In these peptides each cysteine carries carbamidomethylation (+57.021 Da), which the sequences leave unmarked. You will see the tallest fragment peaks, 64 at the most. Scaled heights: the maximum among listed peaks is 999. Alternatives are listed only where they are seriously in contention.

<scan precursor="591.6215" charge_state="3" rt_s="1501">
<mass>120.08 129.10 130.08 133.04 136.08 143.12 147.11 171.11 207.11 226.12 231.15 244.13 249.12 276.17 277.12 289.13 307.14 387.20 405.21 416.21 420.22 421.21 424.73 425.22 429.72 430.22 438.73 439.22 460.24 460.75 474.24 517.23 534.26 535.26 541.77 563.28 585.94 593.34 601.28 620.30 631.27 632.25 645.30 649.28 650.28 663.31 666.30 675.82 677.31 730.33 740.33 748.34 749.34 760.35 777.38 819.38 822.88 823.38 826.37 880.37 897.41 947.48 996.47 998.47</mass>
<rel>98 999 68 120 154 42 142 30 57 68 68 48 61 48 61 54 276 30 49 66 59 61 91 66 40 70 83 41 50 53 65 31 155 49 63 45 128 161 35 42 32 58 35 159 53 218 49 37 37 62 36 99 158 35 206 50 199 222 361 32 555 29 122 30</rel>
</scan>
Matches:
1. KFEEDKVAYENLCK: 0.99
Theoretical neutral mass: 1771.8451 Da | Error: -1.4 ppm | Intensity explained: 81% | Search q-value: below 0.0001 | Measured neutral mass: 1771.843 Da | Order not shown by the fragments: none
Annotation: 120.08 Imm-F, 129.10 y1-H2O, 130.08 y1-NH3, 133.04 Imm-C(cam), 136.08 Imm-Y, 143.12 internal VA-CO, 147.11 y1, 171.11 internal VA, 244.13 internal DK, 249.12 internal FE-CO, 276.17 b2, 277.12 internal FE, 289.13 y2-H2O, 307.14 y2, 387.20 b3-H2O, 405.21 b3, 420.22 y3, 429.72 b7-H2O++, 430.22 b7-NH3++, 438.73 b7++, 474.24 b8++, 517.23 b4-NH3, 534.26 b4, 585.94 precursor-NH3+++, 620.30 b10++, 631.27 b5-H2O, 632.25 b5-NH3, 645.30 y5-H2O, 649.28 b5, 663.31 y5, 675.82 y11-H2O++, 677.31 b11++, 740.33 y12-H2O++, 749.34 y12++, 760.35 b6-NH3, 777.38 b6, 822.88 y13++, 823.38 y13++ isotope, 826.37 y6, 880.37 y7-NH3, 897.41 y7, 947.48 b8, 996.47 y8

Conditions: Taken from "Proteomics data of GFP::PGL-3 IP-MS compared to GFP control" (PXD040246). This sample is of Caenorhabditis elegans origin. The sample: material: embryos; treatment: heat stress (26 °C); extract: GFP-Trap immunoprecipitation. Peptides were produced with trypsin as the protease. Tandem mass spectra were obtained on Orbitrap Exploris 480 by means of HCD fragmentation.